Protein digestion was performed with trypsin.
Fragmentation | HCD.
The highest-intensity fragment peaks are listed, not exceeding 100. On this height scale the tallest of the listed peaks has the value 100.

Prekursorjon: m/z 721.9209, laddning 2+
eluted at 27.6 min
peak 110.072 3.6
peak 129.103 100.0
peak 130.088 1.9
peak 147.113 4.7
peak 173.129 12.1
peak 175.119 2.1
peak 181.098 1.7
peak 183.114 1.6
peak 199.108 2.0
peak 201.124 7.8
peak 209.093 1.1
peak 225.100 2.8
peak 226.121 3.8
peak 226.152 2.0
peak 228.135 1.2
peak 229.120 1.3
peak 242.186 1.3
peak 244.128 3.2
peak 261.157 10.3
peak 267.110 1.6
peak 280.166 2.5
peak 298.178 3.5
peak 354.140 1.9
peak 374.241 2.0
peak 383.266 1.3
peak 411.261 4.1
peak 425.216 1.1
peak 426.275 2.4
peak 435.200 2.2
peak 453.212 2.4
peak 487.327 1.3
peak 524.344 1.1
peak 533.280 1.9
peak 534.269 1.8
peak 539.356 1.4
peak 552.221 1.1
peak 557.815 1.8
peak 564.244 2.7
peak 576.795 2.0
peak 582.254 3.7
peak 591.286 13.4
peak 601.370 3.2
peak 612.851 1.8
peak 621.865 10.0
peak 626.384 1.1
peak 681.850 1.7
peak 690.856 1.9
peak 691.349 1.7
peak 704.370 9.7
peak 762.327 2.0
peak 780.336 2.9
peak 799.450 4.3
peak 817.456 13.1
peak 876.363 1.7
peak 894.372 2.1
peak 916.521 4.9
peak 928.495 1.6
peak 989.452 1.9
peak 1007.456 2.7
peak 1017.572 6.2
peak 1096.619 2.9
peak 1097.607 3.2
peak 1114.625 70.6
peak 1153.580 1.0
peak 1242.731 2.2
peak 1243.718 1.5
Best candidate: SIKPTVLIGSSGAGR, probability 0.99
Elemental formula: C62H111N19O20
Matched intensity: 50%
Bond coverage: 9 of 14
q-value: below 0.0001
Labelled peaks: 173.129 = a(2), 175.119 = y(1), 181.098 = PT-H2O internal, 183.114 = b(2)-H2O, 199.108 = PT internal, 201.124 = b(2), 242.186 = IK internal, 280.166 = PTV-H2O internal, 298.178 = PTV internal, 383.266 = VLIG internal, 411.261 = PTVL internal, 426.275 = b(4), 524.344 = PTVLI internal, 534.269 = y(6), 557.815 = y(12)²⁺, 591.286 = y(7), 621.865 = y(13)²⁺, 626.384 = b(6), 704.370 = y(8), 799.450 = y(9)-H2O, 817.456 = y(9), 916.521 = y(10), 1017.572 = y(11), 1096.619 = y(12)-H2O, 1097.607 = y(12)-NH3, 1114.625 = y(12), 1242.731 = y(13)